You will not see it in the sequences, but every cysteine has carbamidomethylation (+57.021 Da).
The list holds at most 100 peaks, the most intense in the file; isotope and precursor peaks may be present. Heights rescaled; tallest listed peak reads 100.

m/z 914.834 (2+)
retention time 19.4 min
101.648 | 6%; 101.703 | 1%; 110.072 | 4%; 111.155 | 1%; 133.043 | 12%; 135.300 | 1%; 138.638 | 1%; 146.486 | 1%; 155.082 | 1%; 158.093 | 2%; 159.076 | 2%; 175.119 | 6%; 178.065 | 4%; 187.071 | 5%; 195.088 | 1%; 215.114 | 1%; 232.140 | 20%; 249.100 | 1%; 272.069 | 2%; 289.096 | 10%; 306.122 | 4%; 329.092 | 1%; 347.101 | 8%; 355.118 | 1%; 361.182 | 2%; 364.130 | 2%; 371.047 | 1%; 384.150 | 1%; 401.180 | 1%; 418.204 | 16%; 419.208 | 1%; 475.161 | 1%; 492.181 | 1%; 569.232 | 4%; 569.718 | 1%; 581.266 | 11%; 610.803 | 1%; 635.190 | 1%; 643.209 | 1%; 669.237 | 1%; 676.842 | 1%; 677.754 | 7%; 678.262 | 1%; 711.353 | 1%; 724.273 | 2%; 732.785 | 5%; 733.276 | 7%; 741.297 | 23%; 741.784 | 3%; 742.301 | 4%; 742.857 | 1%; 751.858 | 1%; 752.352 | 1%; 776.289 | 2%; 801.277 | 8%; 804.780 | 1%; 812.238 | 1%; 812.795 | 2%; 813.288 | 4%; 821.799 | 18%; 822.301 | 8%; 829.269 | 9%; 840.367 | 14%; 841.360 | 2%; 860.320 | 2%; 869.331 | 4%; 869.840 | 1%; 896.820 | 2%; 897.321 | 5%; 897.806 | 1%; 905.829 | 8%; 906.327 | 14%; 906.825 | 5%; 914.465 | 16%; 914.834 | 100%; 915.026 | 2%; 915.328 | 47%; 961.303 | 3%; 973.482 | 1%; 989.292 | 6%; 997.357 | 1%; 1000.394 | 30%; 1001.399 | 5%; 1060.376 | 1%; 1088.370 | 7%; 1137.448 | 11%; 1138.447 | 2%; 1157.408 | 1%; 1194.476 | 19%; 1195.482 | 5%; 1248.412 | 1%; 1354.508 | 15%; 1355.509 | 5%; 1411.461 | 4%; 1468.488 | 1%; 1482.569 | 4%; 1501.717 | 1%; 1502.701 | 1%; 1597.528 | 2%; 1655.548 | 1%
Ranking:
* GECQCGHCVCYGEGR (high, 99%)
PTMs: only the fixed ones
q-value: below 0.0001
Organism: Homo sapiens
Residues the ladder does not order: G1-E2
Peak annotations: 110.072 Imm-H, 133.043 Imm-C(cam), 158.093 y1-NH3, 159.076 a2, 175.119 y1, 187.071 b2, 195.088 internal GH, 215.114 y2-NH3, 232.140 y2, 289.096 internal CQ, 329.092 b3-H2O, 347.101 b3, 355.118 internal CGH, 361.182 y3, 401.180 y4-NH3, 418.204 y4, 419.208 y4 M+1, 475.161 b4, 569.232 y9²⁺, 581.266 y5, 635.190 b5, 677.754 y11²⁺, 678.262 y11²⁺ M+1, 724.273 y6-NH3, 732.785 y12-H2O²⁺, 733.276 y12-NH3²⁺, 741.297 y6, 741.784 y12²⁺, 742.301 y6 M+1, 801.277 a7, 812.238 b7-NH3, 812.795 y13-H2O²⁺, 813.288 y13-NH3²⁺, 821.799 y13²⁺, 822.301 y13²⁺ M+1, 829.269 b7, 840.367 y7, 905.829 prec-H2O²⁺, 906.327 prec-NH3²⁺, 906.825 prec-NH3²⁺ M+1, 914.834 prec²⁺, 915.328 prec²⁺ M+1, 961.303 a8, 989.292 b8, 1000.394 y8, 1001.399 y8 M+1, 1060.376 a9, 1088.370 b9, 1137.448 y9, 1138.447 y9 M+1, 1194.476 y10, 1195.482 y10 M+1, 1354.508 y11, 1355.509 y11 M+1, 1411.461 b11, 1468.488 b12, 1482.569 y12, 1597.528 b13

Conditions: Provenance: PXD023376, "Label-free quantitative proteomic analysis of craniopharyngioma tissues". This sample is of Homo sapiens origin. Experimental condition: material: tumor tissue; clinical group: adamantinomatous craniopharyngioma. The proteins had been digested by trypsin. Instrument = Q Exactive Plus; fragmentation = HCD.